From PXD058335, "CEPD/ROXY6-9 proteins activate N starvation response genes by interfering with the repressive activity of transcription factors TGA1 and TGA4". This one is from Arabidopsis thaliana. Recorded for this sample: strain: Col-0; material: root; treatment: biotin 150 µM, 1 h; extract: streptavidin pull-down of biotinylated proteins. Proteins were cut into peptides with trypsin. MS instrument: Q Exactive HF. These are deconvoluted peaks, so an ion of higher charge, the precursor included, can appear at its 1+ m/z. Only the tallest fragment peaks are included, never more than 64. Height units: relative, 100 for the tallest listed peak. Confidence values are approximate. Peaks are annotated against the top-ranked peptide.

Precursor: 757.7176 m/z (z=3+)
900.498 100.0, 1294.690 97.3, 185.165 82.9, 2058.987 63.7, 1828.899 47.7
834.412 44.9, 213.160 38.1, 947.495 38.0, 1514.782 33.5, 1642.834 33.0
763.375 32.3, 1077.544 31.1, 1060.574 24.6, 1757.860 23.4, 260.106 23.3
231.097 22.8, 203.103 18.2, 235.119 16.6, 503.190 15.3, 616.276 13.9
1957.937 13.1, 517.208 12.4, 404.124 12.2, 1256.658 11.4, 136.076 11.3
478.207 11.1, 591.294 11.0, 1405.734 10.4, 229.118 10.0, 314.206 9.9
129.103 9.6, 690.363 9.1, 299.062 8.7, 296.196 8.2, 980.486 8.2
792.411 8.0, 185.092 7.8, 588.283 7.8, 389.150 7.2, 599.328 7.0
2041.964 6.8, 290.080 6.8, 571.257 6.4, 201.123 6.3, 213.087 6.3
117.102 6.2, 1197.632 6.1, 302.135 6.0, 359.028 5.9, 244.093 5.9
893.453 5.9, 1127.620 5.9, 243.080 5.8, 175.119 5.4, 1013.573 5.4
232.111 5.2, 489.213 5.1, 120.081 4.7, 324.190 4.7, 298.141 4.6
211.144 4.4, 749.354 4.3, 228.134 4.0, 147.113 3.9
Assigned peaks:
* 175.12 = y1 +R
* 763.38 = y6
* 834.41 = y7 +A
* 947.50 = y8 +I
* 1060.57 = y9 +L
* 1197.63 = y10 +H
* 599.33 = y10(2+)
* 1294.69 = y11 +P
* 1642.83 = y14 +GYQ
* 1757.86 = y15 +D
* 1828.90 = y16 +A
* 1957.94 = y17 +E
* 2058.99 = y18 +T
* 213.16 = b2 +LV
* 314.21 = b3 +T
* 1405.73 = y12-NH3
* 2041.96 = y18-NH3
* 296.20 = b3-H2O
* 185.17 = a2
* 201.12 = int(VT)
* 203.10 = int(TE-CO)
* 213.09 = int(TE-H2O)
* 231.10 = int(TE)
* 235.12 = int(PH)
* 244.09 = int(ADG)
* 302.14 = int(TEA)
* 136.08 = imm(Y)
Candidate: LVTEADGYQPHLIAPE[Methyl]QGYR, 85%
Mods: methylation on E16 | Elemental formula: C102H155N27O32 | Theoretical neutral mass: 2270.1331 Da | Precursor mass error: -1.0 ppm | Cleavages seen: 12 of 19 | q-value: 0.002 | Precursor neutral mass: 2270.131 Da